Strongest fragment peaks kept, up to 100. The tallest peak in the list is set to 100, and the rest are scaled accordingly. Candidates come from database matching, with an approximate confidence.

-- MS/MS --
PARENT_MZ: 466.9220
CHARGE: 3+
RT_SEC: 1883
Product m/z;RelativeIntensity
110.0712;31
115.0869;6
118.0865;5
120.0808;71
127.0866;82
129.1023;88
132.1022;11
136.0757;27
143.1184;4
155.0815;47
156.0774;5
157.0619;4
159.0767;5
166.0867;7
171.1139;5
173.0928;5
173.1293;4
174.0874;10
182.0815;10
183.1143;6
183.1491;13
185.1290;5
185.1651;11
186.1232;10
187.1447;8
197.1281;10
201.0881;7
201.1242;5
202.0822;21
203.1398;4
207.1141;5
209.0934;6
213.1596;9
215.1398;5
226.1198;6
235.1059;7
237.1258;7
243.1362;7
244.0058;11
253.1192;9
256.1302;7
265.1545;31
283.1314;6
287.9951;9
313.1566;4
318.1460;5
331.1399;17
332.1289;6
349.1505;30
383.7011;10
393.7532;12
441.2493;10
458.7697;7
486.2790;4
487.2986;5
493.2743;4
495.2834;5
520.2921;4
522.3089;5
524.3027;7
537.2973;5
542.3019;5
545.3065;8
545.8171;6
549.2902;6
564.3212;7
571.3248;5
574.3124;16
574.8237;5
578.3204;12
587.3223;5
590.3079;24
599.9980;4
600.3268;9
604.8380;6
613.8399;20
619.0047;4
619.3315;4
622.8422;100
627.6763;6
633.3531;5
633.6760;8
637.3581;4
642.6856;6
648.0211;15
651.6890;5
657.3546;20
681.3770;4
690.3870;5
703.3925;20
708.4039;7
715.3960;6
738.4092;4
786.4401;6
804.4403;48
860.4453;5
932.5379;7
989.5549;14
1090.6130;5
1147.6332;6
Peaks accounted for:
m/z 127.0866: a2
m/z 155.0815: b2
m/z 171.1139: y2-18
m/z 256.1302: int PGT
m/z 318.1460: int TLC
m/z 441.2493: int PGTGK
m/z 486.2790: y10-18^2
m/z 487.2986: y5
m/z 495.2834: y10^2
m/z 537.2973: y11-17^2
m/z 574.3124: y12^2
m/z 590.3079: y6
m/z 613.8399: y13-18^2
m/z 622.8422: y13^2
m/z 703.3925: y7
m/z 804.4403: y8
m/z 932.5379: y9
m/z 989.5549: y10
m/z 1090.6130: y11
m/z 1147.6332: y12
Sequence: GPPGTGKTLCARAVA (0.99)
Modifications: none | Chemical formula: C59H103N19O18S | Calculated mass: 1397.7449 Da | Mass error: -0.5 ppm | Protein match: 26S proteasome regulatory subunit 7 (PSMC2, P35998) | Taxon: Homo sapiens | Measured neutral mass: 1397.744 Da | Residues the ladder does not order: G1-P2, A11-A15

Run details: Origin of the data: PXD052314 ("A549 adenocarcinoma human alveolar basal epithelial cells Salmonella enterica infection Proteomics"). The study covers Escherichia coli and Homo sapiens. Sample conditions: strain: A549; material: cells. The peptides were analyzed without enzymatic digestion. Mass spectrometer: Orbitrap Exploris 480. Fragmentation method: HCD.